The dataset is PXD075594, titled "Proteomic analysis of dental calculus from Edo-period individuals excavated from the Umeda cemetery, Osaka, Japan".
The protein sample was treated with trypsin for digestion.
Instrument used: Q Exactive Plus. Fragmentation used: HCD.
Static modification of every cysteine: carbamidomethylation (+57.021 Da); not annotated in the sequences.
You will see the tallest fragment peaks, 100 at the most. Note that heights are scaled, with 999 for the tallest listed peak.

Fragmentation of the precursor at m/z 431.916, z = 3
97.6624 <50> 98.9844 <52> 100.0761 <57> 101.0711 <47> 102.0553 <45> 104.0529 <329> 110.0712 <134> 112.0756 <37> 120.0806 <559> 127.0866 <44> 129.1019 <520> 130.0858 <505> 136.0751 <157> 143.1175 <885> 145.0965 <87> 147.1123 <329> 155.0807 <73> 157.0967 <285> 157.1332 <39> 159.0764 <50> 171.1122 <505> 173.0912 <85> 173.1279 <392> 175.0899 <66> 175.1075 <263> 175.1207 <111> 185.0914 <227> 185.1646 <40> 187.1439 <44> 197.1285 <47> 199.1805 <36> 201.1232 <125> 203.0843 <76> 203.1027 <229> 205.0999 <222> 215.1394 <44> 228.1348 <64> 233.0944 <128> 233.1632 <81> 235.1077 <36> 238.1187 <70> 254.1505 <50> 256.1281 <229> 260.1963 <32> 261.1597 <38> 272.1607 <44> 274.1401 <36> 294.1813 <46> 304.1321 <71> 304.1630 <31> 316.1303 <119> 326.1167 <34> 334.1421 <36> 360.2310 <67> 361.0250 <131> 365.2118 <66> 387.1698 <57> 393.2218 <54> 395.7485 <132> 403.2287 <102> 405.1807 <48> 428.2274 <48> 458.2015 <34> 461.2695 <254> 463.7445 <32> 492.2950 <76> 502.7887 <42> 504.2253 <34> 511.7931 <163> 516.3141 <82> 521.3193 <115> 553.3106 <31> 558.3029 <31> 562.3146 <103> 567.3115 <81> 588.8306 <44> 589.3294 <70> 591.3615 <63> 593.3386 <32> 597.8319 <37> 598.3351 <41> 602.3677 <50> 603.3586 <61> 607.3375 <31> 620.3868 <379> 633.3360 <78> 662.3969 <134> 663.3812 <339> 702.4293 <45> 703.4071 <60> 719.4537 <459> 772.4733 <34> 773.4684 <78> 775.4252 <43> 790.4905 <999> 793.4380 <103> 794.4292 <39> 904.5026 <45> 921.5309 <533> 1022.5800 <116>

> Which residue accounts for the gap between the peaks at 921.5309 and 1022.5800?
The spacing of 101.0491 matches threonine (T), whose residue mass is 101.0477.

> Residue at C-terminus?
K (lysine).

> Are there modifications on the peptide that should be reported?
No modification to report.

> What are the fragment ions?
y1: 147.11
y2: 294.18
y4: 521.32
y4++: 261.16
y5: 620.39
y6: 719.45
y6++: 360.23
y7: 790.49
y7++: 395.75
y8: 921.53
y8++: 461.27
y9: 1022.58
y9++: 511.79
y10++: 562.31
y11++: 597.83
b2: 171.11
b3: 272.16
y1-H2O: 129.10
y1-NH3: 130.09
y5-NH3: 603.36
y6-NH3: 702.43
y7-NH3: 773.47
y8-NH3: 904.50
y9-H2O++: 502.79
y10-H2O++: 553.31
y11-H2O++: 588.83
b3-H2O: 254.15
a2: 143.12
AT-CO internal: 145.10
AT-H2O internal: 155.08
AT internal: 173.09
MA-CO internal: 175.09
TT-CO internal: 175.11
TT-H2O internal: 185.09
MA internal: 203.08
TT internal: 203.10
TM-CO internal: 205.10
TM internal: 233.09
ATT-H2O internal: 256.13
ATT internal: 274.14
TMA internal: 304.13
TTM-H2O internal: 316.13
TTM internal: 334.14
ATTM internal: 405.18
immonium M: 104.05
immonium F: 120.08
y11++ M+1: 598.34

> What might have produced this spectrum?
VATTMAVVRAFK
Assignment confidence: almost certain, 99%